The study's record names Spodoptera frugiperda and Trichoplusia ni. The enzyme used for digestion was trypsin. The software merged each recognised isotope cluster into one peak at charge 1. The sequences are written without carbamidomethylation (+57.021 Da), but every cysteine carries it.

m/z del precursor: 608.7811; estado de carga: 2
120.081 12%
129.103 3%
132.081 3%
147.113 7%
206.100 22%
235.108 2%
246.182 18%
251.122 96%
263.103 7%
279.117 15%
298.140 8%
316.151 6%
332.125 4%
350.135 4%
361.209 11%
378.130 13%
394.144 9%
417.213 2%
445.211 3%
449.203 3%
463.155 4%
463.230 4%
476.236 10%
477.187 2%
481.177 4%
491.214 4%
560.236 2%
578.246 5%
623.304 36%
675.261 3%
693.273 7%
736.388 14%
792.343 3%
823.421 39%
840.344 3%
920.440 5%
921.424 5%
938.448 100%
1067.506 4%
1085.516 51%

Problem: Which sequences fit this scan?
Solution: MFDSIFDDVK [99%]

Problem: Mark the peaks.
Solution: y1 at 147.113, y2 at 246.182, y3 at 361.209, y4 at 476.236, y5 at 623.304, y6 at 736.388, y7 at 823.421, y8 at 938.448, y9 at 1085.516, b2 at 279.117, b3 at 394.144, b4 at 481.177, y1-H2O at 129.103, y8-H2O at 920.440, y8-NH3 at 921.424, y9-H2O at 1067.506, a2 at 251.122, int. FD-CO at 235.108, int. FD at 263.103, int. DSI-H2O at 298.140, int. DSI at 316.151, int. FDS-H2O at 332.125, int. FDS at 350.135, int. FDD at 378.130, int. IFDD at 491.214, immonium F at 120.081